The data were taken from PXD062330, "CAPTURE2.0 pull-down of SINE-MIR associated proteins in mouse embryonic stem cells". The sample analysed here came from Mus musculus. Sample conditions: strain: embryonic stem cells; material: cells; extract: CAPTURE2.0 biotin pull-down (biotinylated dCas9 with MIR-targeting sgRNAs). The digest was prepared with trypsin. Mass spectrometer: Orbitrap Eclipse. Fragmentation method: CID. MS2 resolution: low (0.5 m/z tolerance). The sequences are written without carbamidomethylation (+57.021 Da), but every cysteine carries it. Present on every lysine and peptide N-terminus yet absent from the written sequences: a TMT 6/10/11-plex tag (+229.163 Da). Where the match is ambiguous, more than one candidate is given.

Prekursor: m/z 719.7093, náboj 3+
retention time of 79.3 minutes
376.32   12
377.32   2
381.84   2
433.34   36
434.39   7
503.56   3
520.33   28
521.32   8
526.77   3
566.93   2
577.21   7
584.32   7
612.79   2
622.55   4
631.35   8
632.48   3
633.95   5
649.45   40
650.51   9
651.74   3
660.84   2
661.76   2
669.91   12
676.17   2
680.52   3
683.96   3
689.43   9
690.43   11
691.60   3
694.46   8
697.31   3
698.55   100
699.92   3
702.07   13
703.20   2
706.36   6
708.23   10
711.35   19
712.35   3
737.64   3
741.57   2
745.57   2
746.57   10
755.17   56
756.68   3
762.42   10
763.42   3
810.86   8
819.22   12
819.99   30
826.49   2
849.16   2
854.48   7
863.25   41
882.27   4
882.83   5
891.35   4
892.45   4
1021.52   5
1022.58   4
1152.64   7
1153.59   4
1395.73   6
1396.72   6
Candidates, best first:
- LAYLSDEMNEIESGK | 0.99
PTMs: only the fixed ones | Precursor mass error: -0.7 ppm | Share of listed intensity explained: 69% | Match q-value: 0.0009 | Protein: Exosome complex exonuclease RRP44 (Dis3, Q9CSH3) | Stretches of unproven order: L1-L4, S5-D6, N9-E10
Fragment assignments: 376.32 y1; 377.32 y1 M+1; 381.84 y5++; 433.34 y2; 434.39 y2 M+1; 520.33 y3; 521.32 y3 M+1; 631.35 y4-H2O; 632.48 y4-H2O M+1; 649.45 y4; 650.51 y4 M+1; 689.43 b10-H2O++; 690.43 b4; 691.60 b4 M+1; 698.55 b10++; 755.17 b11++; 762.42 y5; 763.42 y5 M+1; 810.86 b12-H2O++ or b12-NH3++; 819.22 b12++; 863.25 b13++; 892.45 b6; 1021.52 b7; 1022.58 b7 M+1; 1152.64 b8; 1153.59 b8 M+1; 1395.73 b10; 1396.72 b10 M+1